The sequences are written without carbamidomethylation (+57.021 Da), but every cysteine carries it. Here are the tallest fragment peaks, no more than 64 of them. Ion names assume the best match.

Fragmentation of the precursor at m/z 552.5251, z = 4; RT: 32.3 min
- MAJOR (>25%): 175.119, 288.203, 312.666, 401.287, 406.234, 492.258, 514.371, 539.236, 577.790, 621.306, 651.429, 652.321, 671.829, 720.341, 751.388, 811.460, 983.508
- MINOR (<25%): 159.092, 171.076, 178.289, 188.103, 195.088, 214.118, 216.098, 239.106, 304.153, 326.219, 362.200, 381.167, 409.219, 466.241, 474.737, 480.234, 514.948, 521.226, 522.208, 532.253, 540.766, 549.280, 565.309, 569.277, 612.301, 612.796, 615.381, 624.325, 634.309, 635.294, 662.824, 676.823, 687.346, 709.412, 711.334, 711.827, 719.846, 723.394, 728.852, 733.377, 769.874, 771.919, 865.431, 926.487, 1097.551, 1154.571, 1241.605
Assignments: 652.32 b6; 621.31 y11²⁺; 577.79 y10²⁺; 401.29 y3; 514.37 y4; 539.24 b5; 751.39 b7; 492.26 y8²⁺; 671.83 y12²⁺; 175.12 y1; 288.20 y2; 811.46 y6; 983.51 y8; 720.34 y13-NH3²⁺; 406.23 y6²⁺; 651.43 y5; 634.31 b6-H2O; 549.28 y9²⁺; 1154.57 y10; 624.33 a6; 569.28 y10-NH3²⁺; 159.09 imm. W; 521.23 b5-H2O; 612.80 b12²⁺; 719.85 y13-H2O²⁺; 865.43 b8; 728.85 y13²⁺; 216.10 internal NT; 540.77 y9-NH3²⁺; 612.30 y11-H2O²⁺; 381.17 b3; 326.22 y5²⁺; 662.82 y12-H2O²⁺; 733.38 b7-H2O; 926.49 y7; 214.12 internal VN; 1241.61 y11; 409.22 internal HSAI; 188.10 internal NT-CO; 1097.55 y9; 769.87 y14-NH3²⁺; 723.39 a7; 195.09 internal GH; 474.74 b9-H2O²⁺
Suggested sequence: WGHSAIVNTSGNGDCHIILR, near certain, 99%
Mods: only the fixed ones
Molecular formula: C94H147N31O29S
Precursor mass error: +0.5 ppm
From protein: Phospho-2-dehydro-3-deoxyheptonate aldolase, Phe-sensitive (aroG, P0AB92)
Residues: 215-234
Species: Escherichia coli
Neutral mass: 2206.071 Da
Residues whose order the peaks leave open: W1-H3, S4-A5

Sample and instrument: The analysed material came from Escherichia coli. Experimental condition: run type: fraction series; strain: K12; material: affinity pull-down eluate from cell lysate; genotype: SPA-tagged yacL; treatment: anti-FLAG pull-down, bait YacL; extract: sulfo-SDA crosslinked tryptic peptides, peptide size exclusion fraction; fraction: SEC fraction 09. Proteolysis: trypsin. Tandem mass spectra were obtained on Orbitrap Fusion Lumos.